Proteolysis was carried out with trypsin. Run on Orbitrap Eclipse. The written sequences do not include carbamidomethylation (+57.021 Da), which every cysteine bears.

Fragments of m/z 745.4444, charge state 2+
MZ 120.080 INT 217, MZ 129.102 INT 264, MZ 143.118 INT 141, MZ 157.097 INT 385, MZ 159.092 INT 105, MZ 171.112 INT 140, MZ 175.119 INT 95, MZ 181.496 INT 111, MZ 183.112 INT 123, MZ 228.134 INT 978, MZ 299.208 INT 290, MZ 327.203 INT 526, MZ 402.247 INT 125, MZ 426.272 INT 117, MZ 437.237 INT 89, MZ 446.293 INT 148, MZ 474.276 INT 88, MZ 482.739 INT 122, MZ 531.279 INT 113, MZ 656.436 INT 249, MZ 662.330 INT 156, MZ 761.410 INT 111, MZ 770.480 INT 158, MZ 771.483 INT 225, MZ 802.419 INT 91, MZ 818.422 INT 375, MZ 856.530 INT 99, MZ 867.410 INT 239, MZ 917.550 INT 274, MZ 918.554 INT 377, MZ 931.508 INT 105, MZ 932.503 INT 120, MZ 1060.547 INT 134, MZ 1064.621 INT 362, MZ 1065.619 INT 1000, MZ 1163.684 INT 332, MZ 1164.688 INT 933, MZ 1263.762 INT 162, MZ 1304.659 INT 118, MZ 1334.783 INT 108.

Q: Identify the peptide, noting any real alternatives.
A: GVAVVFFNPITVVK
Conf.: 99%

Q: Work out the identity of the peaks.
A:
- y4, 446.293
- y6, 656.436
- y7, 770.480
- y8, 917.550
- y9, 1064.621
- y10, 1163.684
- b2, 157.097
- b3, 228.134
- b4, 327.203
- b5, 426.272
- b9, 931.508
- a2, 129.102
- a4, 299.208
- VA-CO internal, 143.118
- VA internal, 171.112
- imm F, 120.080
- b9 isotope, 932.503

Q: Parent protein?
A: Mitochondrial carrier superfamily protein (TGME49_293350, A0A125YWM7), residues 401 to 414.